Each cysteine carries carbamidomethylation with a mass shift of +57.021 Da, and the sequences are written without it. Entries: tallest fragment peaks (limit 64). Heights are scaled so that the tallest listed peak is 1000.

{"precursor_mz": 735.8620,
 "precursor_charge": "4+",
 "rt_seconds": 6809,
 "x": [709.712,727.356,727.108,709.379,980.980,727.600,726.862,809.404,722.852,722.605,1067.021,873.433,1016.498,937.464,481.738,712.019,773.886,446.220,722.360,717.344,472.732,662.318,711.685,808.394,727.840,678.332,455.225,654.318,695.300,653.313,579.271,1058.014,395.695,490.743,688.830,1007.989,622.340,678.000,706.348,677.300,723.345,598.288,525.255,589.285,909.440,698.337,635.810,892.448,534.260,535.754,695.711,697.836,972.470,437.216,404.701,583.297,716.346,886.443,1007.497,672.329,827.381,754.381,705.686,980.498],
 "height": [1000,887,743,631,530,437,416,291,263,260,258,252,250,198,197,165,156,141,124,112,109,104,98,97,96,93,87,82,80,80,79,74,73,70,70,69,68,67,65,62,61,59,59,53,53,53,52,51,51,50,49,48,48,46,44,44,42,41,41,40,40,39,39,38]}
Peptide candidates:
1. EHAQAGTLTASQQAIYLSSRDEFFNR, 0.99
Monoisotopic mass: 2939.4162 Da
Explained intensity: 45%
Cleavages seen: 12 of 25
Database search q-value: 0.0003
Source protein: Brain-enriched guanylate kinase-associated protein (Begain, Q68EF6)
Organism: Mus musculus
Measured neutral mass: 2939.419 Da
Stretches of unproven order: E1-L8, S19-E22, F23-R26
Labelled peaks: b8-H2O(2+) = 395.695; b8(2+) = 404.701; b9-H2O(2+) = 446.220; b9(2+) = 455.225; b10-H2O(2+) = 481.738; b10(2+) = 490.743; b11-H2O(2+) = 525.255; b11(2+) = 534.260; y8(2+) = 535.754; y9(2+) = 579.271; y4 = 583.297; b12-H2O(2+) = 589.285; b12(2+) = 598.288; y10(2+) = 635.810; b13-H2O(2+) = 653.313; y16(3+) = 654.318; b13(2+) = 662.318; b7-H2O = 677.300; y17(3+) = 678.000; y17(3+) iso1 = 678.332; b14-H2O(2+) = 688.830; b14(2+) = 697.836; b14(2+) iso1 = 698.337; y18(3+) = 711.685; y18(3+) iso1 = 712.019; y11(2+) = 717.344; b15(2+) = 754.381; y12(2+) = 773.886; b8 = 808.394; y13(2+) = 809.404; y14(2+) = 873.433; b17(2+) = 892.448; b9 = 909.440; y15(2+) = 937.464; y16-NH3(2+) = 972.470; y16(2+) = 980.980; y17-H2O(2+) = 1007.497; y17-NH3(2+) = 1007.989; y17(2+) = 1016.498; y18-H2O(2+) = 1058.014; y18(2+) = 1067.021

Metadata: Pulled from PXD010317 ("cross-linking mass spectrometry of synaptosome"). organism=Mus musculus. The sample: run type: fraction series; strain: C57BL/6; material: hippocampus; extract: synaptosome fraction; treatment: DSSO cross-linking; fraction: SCX fraction 19. Proteins were subjected to digestion with trypsin. Instrument = LTQ Orbitrap Elite; fragmentation = CID.